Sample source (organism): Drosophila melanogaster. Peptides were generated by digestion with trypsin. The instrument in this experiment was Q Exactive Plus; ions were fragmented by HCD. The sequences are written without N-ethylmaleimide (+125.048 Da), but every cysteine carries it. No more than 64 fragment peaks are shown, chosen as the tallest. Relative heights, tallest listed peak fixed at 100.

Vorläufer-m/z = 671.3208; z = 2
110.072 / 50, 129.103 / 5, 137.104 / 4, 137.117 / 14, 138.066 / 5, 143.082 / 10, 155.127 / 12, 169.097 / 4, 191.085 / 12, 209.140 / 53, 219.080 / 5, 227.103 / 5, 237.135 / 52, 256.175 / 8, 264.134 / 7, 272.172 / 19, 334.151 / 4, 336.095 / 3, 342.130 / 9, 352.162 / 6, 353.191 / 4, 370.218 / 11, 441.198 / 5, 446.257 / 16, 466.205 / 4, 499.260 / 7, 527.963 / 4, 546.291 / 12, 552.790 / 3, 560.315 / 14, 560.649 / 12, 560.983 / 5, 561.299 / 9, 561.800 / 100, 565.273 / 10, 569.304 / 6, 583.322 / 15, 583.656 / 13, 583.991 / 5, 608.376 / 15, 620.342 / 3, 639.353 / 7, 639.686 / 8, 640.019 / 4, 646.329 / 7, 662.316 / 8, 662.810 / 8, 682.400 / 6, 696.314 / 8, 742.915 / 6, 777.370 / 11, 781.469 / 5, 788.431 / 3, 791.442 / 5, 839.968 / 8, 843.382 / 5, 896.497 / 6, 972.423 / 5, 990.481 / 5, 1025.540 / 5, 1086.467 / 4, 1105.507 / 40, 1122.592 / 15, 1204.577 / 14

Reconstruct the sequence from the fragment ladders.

A neutral mass of 1340.627 Da follows from the precursor at m/z 671.3208 with charge 2+.

The y-ion series, read from the C-terminus, with a start of 19.018 (water plus a proton):
y1 155.127: +136.109 = K(+8.01)
y2 256.175: +101.048 = T
y3 370.218: +114.043 = N
y4 499.260: +129.042 = E
y5 646.329: +147.069 = F
y6 777.370: +131.041 = M
y8 990.481: +213.111 = a gap, perhaps G + R, or N + V
y9 1105.507: +115.026 = D
y10 1204.577: +99.070 = V
Taking the last y ion from MH+ leaves 137.06 = H

The b ladder begins at 1.007 (a proton) and is read from the N-terminus:
b2 237.135: +236.128 = a gap, perhaps H + V
b3 352.162: +115.027 = D
b4 466.205: +114.043 = N
b5 565.273: +99.068 = V
b6 696.314: +131.041 = M
b7 843.382: +147.068 = F
b8 972.423: +129.041 = E
b9 1086.467: +114.044 = N
Mass difference, last b ion to MH+ minus H2O: 237.16 = residues left unassigned

Matched to HVDNVMFENTK[+8.0142], 1340.627 Da calc.

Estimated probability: 0.99
Peaks accounted for: 110.072 is Imm-H, 137.117 is y1-18, 155.127 is y1, 209.140 is a2, 237.135 is b2, 256.175 is y2, 334.151 is b3-18, 352.162 is b3, 353.191 is y3-17, 370.218 is y3, 466.205 is b4, 499.260 is y4, 565.273 is b5, 646.329 is y5, 662.316 is precursor-18^2, 662.810 is precursor-17^2, 696.314 is b6, 777.370 is y6, 843.382 is b7, 972.423 is b8, 990.481 is y8, 1086.467 is b9, 1105.507 is y9, 1204.577 is y10